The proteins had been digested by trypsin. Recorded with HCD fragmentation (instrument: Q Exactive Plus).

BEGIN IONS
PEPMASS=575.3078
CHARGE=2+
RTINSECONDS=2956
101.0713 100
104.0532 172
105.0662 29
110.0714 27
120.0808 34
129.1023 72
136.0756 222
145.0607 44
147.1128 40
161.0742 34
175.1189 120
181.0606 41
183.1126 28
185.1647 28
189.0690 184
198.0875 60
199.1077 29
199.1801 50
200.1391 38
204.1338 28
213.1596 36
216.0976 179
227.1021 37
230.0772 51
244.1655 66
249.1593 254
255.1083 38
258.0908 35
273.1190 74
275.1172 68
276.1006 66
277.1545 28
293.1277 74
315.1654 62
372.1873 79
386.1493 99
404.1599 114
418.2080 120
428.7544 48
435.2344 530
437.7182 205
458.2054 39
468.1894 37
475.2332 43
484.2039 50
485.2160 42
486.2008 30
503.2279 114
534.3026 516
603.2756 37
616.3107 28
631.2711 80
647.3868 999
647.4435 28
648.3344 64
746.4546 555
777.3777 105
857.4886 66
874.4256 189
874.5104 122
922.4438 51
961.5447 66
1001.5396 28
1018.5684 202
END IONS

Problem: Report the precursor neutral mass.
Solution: (m/z − 1.00728) × 2 = 1148.601 Da.

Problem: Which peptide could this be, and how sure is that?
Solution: MGSQVIVPYR [99%]

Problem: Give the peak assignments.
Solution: y1 at 175.1189; y3 at 435.2344; y4 at 534.3026; y5 at 647.3868; y6 at 746.4546; y7 at 874.5104; y8 at 961.5447; y9 at 1018.5684; b2 at 189.0690; b3 at 276.1006; b4 at 404.1599; b5 at 503.2279; b6 at 616.3107; y3-17 at 418.2080; y7-17 at 857.4886; y9-17 at 1001.5396; b3-18 at 258.0908; b4-18 at 386.1493; b5-18 at 485.2160; b5-17 at 486.2008; a2 at 161.0742; a5 at 475.2332; GS internal at 145.0607; VI-28 internal at 185.1647; SQ-18 internal at 198.0875; VI internal at 213.1596; SQ internal at 216.0976; GSQ-18 internal at 255.1083; GSQ internal at 273.1190; SQV internal at 315.1654; GSQV internal at 372.1873; Q immonium at 101.0713; M immonium at 104.0532; Y immonium at 136.0756

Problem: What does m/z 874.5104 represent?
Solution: m/z 874.5104 is assigned as y7, that is, the last 7 residues (QVIVPYR), charge 1+.

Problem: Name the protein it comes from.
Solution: NADH dehydrogenase [ubiquinone] 1 alpha subcomplex subunit 9, mitochondrial (NDUFA9, A0A287AE88), residues 76 to 85 (other genes whose proteins hold it: 13).